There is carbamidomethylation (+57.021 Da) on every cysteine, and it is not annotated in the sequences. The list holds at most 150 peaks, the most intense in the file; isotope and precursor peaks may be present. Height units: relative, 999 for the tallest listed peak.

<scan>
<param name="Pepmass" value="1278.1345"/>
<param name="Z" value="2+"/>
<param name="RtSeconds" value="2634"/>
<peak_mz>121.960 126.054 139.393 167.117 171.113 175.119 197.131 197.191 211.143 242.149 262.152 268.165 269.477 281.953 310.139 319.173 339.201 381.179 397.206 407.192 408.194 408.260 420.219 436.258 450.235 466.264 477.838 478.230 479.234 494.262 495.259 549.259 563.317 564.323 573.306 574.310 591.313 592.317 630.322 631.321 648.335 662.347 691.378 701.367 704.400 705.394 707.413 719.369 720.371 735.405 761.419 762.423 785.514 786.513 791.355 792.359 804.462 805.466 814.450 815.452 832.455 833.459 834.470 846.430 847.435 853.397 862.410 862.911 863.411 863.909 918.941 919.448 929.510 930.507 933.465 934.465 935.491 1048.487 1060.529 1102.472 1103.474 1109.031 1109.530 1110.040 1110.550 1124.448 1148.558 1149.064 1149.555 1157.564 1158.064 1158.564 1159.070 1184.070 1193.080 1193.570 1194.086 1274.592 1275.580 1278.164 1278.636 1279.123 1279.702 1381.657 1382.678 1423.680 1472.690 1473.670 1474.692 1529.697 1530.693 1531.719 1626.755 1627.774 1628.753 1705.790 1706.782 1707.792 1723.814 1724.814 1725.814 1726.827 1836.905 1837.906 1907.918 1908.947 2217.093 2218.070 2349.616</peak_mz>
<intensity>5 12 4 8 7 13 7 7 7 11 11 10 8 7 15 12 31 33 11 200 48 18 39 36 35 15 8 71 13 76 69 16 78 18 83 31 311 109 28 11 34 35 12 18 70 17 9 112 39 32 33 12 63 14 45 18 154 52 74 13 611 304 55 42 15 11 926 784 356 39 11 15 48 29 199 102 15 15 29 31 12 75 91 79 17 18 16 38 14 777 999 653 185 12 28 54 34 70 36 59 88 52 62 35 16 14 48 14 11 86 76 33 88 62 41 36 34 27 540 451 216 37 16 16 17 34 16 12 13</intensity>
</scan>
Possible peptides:
#1 LGAPPPDALPPGPTPEDSPSLETGSR (prob. 99%)
Chemical formula: C111H175N29O40
Calculated monoisotopic mass: 2554.2551 Da
Neutral mass: 2554.254 Da
Fragment annotation: 175.119: y1; 262.152: y2; 319.173: y3; 420.219: y4; 549.259: y5; 662.347: y6; 846.430: y8; 933.465: y9; 1048.487: y10; 1274.592: y12; 1472.690: y14; 1529.697: y15; 1626.755: y16; 1723.814: y17; 862.410: y17++; 1836.905: y18; 918.941: y18++; 1907.918: y19; 1060.529: y21++; 2217.093: y22; 1109.031: y22++; 1157.564: y23++; 1193.080: y24++; 171.113: b2; 242.149: b3; 339.201: b4; 436.258: b5; 648.335: b7; 719.369: b8; 832.455: b9; 929.510: b10; 1705.790: y17-H2O; 853.397: y17-H2O++; 1148.558: y23-H2O++; 1149.064: y23-NH3++; 1184.070: y24-H2O++; 630.322: b7-H2O; 701.367: b8-H2O; 814.450: b9-H2O; 408.260: a5; 691.378: a8; 804.462: a9; 211.143: int. LP; 310.139: int. PPD; 381.179: int. PPDA; 397.206: int. PDAL; 407.192: int. PPPD; 450.235: int. PPGPT; 478.230: int. PPPDA; 494.262: int. PPDAL; 591.313: int. PPPDAL; 408.194: int. PPPD iso1; 479.234: int. PPPDA iso1; 592.317: int. PPPDAL iso1; 631.321: b7-H2O iso1; 720.371: b8 iso1; 805.466: a9 iso1; 815.452: b9-H2O iso1; 833.459: b9 iso1; 834.470: b9 iso2; 847.435: y8 iso1; 862.911: y17++ iso1; 863.411: y17++ iso2; 863.909: y17++ iso3; 919.448: y18++ iso1; 930.507: b10 iso1; 934.465: y9 iso1; 1109.530: y22++ iso1; 1110.040: y22++ iso2; 1110.550: y22++ iso3; 1158.064: y23++ iso1; 1158.564: y23++ iso2; 1159.070: y23++ iso3; 1530.693: y15 iso1; 1706.782: y17-H2O iso1; 1707.792: y17-H2O iso2; 1724.814: y17 iso1; 1725.814: y17 iso2; 1726.827: y17 iso3; 1837.906: y18 iso1

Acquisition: In terms of species, the sample is from Homo sapiens. Peptide fragmentation: HCD.